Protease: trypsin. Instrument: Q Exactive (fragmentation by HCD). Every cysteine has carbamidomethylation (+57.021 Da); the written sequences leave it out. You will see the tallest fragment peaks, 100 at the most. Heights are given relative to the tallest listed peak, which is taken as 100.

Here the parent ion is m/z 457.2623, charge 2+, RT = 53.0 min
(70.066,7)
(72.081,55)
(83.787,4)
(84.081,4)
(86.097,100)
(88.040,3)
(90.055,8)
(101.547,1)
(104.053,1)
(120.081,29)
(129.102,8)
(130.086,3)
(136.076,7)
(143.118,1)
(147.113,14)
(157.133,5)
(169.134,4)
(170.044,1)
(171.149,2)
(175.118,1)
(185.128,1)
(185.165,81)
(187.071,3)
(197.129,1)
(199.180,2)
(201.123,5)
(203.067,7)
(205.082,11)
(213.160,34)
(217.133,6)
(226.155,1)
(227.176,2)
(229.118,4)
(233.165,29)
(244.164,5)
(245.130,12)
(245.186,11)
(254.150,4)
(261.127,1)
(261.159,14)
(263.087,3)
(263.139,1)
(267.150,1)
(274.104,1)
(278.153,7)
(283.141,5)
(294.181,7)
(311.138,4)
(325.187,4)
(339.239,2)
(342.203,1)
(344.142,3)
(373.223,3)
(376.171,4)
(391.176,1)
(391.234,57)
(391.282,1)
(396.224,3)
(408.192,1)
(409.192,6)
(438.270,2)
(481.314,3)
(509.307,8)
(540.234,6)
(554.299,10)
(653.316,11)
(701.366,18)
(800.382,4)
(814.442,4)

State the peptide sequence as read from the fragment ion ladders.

The precursor ion (m/z 457.2623, charge 2+) has a neutral mass of 912.510 Da.

y ladder from the C-terminus, baseline water + proton = 19.018:
y1 147.113: +128.095 = K
y2 294.181: +147.068 = F
y3 391.234: +97.053 = P
y4 554.299: +163.065 = Y
y5 701.366: +147.067 = F
y6 814.442: +113.076 = L/I
Gap from the last y ion to MH+: 99.08 = V

The matched peptide reads VLFYPFK and has a calculated mass of 912.511 Da. Note that the steps do not separate L from I.

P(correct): 99%
Fragment assignments: y1 (147.113); y2 (294.181); y3 (391.234); y4 (554.299); y5 (701.366); y6 (814.442); b2 (213.160); y1-H2O (129.102); y1-NH3 (130.086); y3-H2O (373.223); a2 (185.165); int(PF-CO) (217.133); int(LF-CO) (233.165); int(PF) (245.130); int(LF) (261.159); int(FY-CO) (283.141); int(FY) (311.138); int(FYP) (408.192); immonium P (70.066); immonium V (72.081); immonium K-NH3 (84.081); immonium L/I (86.097); immonium F (120.081); immonium Y (136.076)